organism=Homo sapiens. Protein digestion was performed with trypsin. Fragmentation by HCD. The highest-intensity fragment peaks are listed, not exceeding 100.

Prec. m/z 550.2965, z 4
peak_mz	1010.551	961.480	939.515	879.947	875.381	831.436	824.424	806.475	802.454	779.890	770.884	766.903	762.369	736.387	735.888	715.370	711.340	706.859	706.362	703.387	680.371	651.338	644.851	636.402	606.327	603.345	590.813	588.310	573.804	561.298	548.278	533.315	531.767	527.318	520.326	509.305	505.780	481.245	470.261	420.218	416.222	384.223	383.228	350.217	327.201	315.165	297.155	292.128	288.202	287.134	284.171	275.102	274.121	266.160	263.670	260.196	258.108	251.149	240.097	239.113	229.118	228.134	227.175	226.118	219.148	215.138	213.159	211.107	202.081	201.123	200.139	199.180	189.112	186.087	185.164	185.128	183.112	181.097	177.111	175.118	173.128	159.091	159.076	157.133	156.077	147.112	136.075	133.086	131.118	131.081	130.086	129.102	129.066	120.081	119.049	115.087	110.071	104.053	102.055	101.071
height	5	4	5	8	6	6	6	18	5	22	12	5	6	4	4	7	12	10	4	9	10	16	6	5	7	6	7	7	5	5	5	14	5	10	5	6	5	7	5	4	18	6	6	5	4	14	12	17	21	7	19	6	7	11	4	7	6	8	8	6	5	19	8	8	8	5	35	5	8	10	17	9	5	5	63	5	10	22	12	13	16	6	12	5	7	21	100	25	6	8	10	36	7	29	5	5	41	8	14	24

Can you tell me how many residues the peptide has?
Length: 19 residues.

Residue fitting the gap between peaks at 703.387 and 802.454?
Taking the difference yields 99.067, in agreement with valine (V), residue mass 99.068.

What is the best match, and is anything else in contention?
- IVLNSIEQYQAHVSGFKHK - confident

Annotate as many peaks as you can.
Imm-Q 101.07 | Imm-E 102.06 | Imm-H 110.07 | Imm-F 120.08 | y1-H2O 129.10 | y1-NH3 130.09 | Imm-Y 136.08 | y1 147.11 | a2 185.16 | b2 213.16 | y2-H2O 266.16 | y2 284.17 | int SGF 292.13 | int LNS-H2O 297.16 | int LNS 315.17 | int VLN 327.20 | y8++ 470.26 | y9++ 505.78 | b5-H2O 509.31 | b5 527.32 | y10-NH3++ 561.30 | y11++ 651.34 | y6 703.39 | y12-H2O++ 706.36 | y12-NH3++ 706.86 | y12++ 715.37 | y13-H2O++ 770.88 | y13++ 779.89 | y7 802.45 | y15++ 879.95 | y8 939.52 | y9 1010.55